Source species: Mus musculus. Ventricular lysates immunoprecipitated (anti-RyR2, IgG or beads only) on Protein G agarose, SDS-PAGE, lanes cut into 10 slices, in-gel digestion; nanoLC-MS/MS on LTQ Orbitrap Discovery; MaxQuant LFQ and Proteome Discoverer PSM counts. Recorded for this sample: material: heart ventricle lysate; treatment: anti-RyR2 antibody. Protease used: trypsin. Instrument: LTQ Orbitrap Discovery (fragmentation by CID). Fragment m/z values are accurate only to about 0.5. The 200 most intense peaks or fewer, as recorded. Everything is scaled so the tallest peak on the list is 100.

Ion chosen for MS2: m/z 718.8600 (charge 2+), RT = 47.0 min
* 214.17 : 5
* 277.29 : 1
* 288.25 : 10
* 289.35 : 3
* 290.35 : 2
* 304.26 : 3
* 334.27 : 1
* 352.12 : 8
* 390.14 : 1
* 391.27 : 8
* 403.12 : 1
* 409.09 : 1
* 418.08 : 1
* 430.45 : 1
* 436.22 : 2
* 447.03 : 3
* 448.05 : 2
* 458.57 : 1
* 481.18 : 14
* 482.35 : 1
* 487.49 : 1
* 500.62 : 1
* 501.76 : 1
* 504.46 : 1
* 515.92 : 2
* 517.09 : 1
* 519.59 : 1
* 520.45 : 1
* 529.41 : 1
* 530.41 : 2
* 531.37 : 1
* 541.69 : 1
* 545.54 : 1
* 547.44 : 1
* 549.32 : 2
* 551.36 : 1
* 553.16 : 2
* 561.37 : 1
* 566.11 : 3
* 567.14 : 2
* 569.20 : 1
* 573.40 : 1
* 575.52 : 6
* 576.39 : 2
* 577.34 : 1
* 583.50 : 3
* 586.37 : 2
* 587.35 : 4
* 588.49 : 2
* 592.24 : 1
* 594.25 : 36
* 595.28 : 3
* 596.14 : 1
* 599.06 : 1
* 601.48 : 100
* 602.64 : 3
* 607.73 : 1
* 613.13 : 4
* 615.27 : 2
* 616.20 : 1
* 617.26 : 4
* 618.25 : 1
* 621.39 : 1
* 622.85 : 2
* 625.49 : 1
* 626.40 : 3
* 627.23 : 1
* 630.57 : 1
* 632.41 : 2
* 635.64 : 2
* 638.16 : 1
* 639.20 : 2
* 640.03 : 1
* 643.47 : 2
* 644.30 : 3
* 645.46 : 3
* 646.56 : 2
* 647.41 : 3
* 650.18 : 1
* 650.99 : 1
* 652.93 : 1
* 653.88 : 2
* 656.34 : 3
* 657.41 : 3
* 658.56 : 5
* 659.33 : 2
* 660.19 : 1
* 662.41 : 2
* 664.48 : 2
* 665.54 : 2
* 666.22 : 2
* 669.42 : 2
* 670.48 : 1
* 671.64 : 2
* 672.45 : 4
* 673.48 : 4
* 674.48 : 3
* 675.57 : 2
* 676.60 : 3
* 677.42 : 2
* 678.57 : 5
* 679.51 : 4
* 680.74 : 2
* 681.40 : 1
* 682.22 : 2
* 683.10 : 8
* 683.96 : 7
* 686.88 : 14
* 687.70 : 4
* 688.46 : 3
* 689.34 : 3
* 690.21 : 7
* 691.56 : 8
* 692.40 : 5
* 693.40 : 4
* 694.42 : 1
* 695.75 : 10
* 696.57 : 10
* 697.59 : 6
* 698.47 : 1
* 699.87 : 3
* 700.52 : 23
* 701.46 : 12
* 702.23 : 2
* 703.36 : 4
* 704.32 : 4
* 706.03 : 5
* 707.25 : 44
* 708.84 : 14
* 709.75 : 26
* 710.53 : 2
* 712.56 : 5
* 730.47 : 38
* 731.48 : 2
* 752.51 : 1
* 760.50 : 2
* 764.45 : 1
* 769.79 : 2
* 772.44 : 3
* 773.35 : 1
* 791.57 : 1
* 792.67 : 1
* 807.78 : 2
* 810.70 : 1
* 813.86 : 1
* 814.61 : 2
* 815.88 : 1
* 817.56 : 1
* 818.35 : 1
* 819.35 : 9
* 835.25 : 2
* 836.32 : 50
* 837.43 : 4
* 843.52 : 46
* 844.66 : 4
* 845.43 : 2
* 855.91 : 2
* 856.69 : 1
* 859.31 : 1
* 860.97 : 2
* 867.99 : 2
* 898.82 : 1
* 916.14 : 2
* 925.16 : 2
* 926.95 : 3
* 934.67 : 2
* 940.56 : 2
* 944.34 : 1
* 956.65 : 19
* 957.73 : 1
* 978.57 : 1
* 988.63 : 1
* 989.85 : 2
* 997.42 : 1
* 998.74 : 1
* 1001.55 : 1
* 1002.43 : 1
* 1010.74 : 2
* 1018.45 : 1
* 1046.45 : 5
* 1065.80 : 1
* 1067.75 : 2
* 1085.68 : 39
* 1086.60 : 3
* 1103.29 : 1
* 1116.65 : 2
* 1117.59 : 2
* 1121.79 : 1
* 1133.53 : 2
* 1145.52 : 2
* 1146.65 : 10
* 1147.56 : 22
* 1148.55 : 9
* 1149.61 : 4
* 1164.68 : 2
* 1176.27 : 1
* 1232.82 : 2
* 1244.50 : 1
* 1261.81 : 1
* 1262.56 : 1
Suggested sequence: [Carbamidomethyl]-FM[Oxidation]ELLEPLSER
Confidence in the match: 90%
PTMs: carbamidomethylation on the N-terminus and oxidation on M2
Elemental formula: C63H101N15O21S
Explained intensity: 48%
Source protein: Spectrin beta chain, non-erythrocytic 1 (Sptbn1, Q62261)
Location: 1467-1477
Annotated peaks:
m/z 304.26: y(2)
m/z 352.12: b(2)
m/z 391.27: y(3)
m/z 481.18: b(3)
m/z 482.35: b(3) isotope
m/z 594.25: b(4)
m/z 595.28: b(4) isotope
m/z 601.48: y(5)
m/z 602.64: y(5) isotope
m/z 707.25: b(5)
m/z 709.75: precursor-H2O^2
m/z 730.47: y(6)
m/z 731.48: y(6) isotope
m/z 836.32: b(6)
m/z 837.43: b(6) isotope
m/z 843.52: y(7)
m/z 844.66: y(7) isotope
m/z 956.65: y(8)
m/z 957.73: y(8) isotope
m/z 1046.45: b(8)
m/z 1085.68: y(9)
m/z 1086.60: y(9) isotope
m/z 1232.82: y(10)